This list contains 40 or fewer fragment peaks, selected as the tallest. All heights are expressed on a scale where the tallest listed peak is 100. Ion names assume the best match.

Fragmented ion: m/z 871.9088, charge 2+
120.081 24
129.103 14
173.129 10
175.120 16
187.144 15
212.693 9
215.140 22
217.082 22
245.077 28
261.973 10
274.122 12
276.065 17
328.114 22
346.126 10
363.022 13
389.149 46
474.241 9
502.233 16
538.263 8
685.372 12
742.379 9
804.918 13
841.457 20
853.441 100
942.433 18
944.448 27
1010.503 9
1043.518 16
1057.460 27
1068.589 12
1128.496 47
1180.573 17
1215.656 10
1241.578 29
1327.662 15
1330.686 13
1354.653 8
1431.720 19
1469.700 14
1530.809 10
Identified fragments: 175.120 y(1), 538.263 y(4), 942.433 y(7), 1057.460 y(8), 1128.496 y(9), 1241.578 y(10), 1354.653 y(11), 1469.700 y(12), 274.122 b(2), 389.149 b(3), 502.233 b(4), 474.241 a(4), 120.081 immonium F
ID: IC(cam)DLLADFQEFSER
Confidence: very high, 99%
Other contenders: -
Mods: carbamidomethylation on C2
Molecular formula: C76H115N19O26S
Precursor mass error: +2.8 ppm
Matched intensity: 36%
Bond coverage: 8 of 13
Protein match: Adenylosuccinate synthetase isozyme 2 (adss2, Q568F6)
Residues: 180-193
Residues whose order the peaks leave open: I1-C2, F8-E10, F11-E13

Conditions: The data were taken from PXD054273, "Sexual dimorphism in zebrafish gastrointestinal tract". The sample was obtained from Danio rerio. Sample conditions: material: gastrointestinal tract. The protein sample was treated with trypsin for digestion. Instrument = Q Exactive HF; fragmentation = HCD.